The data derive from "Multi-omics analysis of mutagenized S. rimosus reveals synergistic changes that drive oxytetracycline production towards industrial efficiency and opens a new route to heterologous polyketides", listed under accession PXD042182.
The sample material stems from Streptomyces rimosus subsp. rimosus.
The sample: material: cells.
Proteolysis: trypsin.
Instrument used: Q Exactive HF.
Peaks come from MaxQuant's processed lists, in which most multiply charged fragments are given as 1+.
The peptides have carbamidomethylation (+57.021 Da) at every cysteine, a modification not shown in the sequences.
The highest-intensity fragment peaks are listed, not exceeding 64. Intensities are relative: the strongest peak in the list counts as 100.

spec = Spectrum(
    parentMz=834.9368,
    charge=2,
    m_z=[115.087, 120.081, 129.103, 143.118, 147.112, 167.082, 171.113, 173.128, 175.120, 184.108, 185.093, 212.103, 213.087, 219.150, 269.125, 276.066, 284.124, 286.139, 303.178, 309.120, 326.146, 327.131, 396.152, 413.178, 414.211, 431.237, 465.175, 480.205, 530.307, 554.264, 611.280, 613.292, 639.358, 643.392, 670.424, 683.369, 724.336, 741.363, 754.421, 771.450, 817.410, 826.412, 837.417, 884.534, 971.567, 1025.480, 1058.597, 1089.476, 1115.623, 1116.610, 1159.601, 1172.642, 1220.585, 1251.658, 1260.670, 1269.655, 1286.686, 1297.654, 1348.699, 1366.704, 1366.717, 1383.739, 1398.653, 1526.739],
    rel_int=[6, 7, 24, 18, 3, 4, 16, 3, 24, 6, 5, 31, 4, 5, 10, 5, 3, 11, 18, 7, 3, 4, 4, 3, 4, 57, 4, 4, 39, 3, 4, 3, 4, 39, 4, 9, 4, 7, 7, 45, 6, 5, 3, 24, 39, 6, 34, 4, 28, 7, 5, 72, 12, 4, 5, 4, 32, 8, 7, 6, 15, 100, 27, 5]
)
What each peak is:
mz,ion
175.120,y1 +R
303.178,y2 +Q
431.237,y3 +Q
530.307,y4 +V
643.392,y5 +L
771.450,y6 +Q
884.534,y7 +L
971.567,y8 +S
1058.597,y9 +S
1115.623,y10 +G
1172.642,y11 +G
1286.686,y12 +N
1383.739,y13 +P
171.113,b2 +GL
286.139,b3 +D
554.264,b6 +PNG
611.280,b7 +G
1366.704,b14
414.211,y3-17
754.421,y6-17
1269.655,y12-17
683.369,y13-18^2
480.205,b5-17
1348.699,b14-18
143.118,a2
184.108,int. PN-28
185.093,int. DP-28
212.103,int. PN
213.087,int. DP
269.125,int. PNG
326.146,int. PNGG
327.131,int. DPN
413.178,int. PNGGS
Best hit: GLDPNGGSSLQLVQQR, firm, 99%
Chemical formula: C69H117N23O25
Monoisotopic mass: 1667.8591 Da
Error: -0.0 ppm
Source protein: D-alanyl-D-alanine carboxypeptidase DacF (dacF, A0ABY3Z4N3)
Residues: 821-836
Organism: Streptomyces rimosus
Precursor neutral mass: 1667.859 Da
Residues the ladder does not order: G1-L2